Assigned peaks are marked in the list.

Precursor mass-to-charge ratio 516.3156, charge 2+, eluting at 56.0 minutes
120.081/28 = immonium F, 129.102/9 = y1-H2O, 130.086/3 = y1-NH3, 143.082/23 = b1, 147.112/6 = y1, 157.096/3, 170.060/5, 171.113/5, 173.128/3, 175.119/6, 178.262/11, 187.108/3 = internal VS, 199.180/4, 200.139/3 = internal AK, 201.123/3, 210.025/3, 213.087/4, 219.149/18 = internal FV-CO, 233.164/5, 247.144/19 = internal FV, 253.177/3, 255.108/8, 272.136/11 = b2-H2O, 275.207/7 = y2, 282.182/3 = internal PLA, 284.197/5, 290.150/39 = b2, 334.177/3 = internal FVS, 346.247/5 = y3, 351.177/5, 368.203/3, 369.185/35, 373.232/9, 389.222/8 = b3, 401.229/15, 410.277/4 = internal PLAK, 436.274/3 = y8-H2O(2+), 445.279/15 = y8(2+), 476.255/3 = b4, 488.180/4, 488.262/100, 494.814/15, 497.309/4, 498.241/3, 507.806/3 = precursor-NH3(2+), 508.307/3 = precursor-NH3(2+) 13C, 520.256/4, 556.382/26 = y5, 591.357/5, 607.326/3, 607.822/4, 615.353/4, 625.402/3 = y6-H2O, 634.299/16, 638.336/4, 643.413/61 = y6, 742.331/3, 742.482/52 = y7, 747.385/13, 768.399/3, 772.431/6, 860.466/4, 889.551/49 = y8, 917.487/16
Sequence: [Carbamyl]-VFVSPLAKK
Match confidence: 85%
Modifications: carbamylation on the N-terminus
Chemical formula: C49H82N12O12
Theoretical neutral mass: 1030.6175 Da
Precursor error: -0.8 ppm
Matched intensity: 54%
Backbone bonds with an ion: 7 of 8
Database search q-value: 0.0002
Protein: Dihydrolipoyllysine-residue acetyltransferase component of pyruvate dehydrogenase complex, mitochondrial (Dlat, Q8BMF4)
Location: 350-358
Observed mass: 1030.617 Da
Stretches of unproven order: P5-L6

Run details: Sampled organism(s): Mus musculus. The study profiles the protein composition of 80S monosomes purified from nine adult mouse tissues to look for tissue-specific ribosome heterogeneity. It also profiles testes at 1, 2, 3 and 4 weeks after birth to follow ribosome composition during testis development. Recorded for this sample: material: kidney; time: adult; extract: 80S ribosome (monosome) proteins. The proteins were cleaved with trypsin. Fragmentation by HCD; spectra measured on Orbitrap Fusion Lumos.